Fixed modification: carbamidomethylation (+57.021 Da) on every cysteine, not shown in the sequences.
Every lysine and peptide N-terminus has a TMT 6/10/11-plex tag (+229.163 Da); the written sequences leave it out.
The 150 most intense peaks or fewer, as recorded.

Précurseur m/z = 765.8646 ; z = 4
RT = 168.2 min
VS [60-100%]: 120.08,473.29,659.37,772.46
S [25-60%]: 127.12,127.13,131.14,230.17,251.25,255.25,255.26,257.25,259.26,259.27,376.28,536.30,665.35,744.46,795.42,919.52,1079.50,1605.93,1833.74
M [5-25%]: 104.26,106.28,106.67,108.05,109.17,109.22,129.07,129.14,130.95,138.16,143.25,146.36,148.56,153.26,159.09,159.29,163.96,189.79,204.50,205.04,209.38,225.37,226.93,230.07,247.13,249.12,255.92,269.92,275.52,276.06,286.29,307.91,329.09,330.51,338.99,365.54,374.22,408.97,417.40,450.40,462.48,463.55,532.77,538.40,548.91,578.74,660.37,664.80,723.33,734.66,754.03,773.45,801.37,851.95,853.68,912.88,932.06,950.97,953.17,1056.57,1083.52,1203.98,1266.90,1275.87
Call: SGVWLFPCNQGQCDVAAEFECK
Confidence: 0.90
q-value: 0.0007
Protein match: Farnesoic acid O-methyl transferase domain-containing protein (MGAL_10B025937, A0A8B6BT39)
Taxon: Mytilus galloprovincialis
Measured neutral mass: 3059.429 Da
Order taken from the database: S1-G2, P7-V15, A16-F19
Ions assigned: 120.08 [F immonium], 127.12 [reporter], 127.13 [reporter], 129.14 [reporter], 131.14 [reporter], 159.09 [W immonium], 230.17 [whole tag], 374.22 [b2+], 376.28 [y1+], 473.29 [b3+], 536.30 [y2+], 659.37 [b4+], 660.37 [b4+ isotope], 665.35 [y3+], 744.46 [a5+], 772.46 [b5+], 919.52 [b6+], 1083.52 [y7+]

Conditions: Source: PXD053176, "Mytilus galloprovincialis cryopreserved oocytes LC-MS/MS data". The sample analysed here came from Mytilus galloprovincialis. The sample: material: oocytes; multiplexed conditions: seawater control, DMSO 1.5 M, ethylene glycol 1.5 M, each cryoprotectant with flash freezing or monitored slow freezing; fraction: 5. Proteins were proteolysed with trypsin. These spectra were measured on LTQ Orbitrap Elite.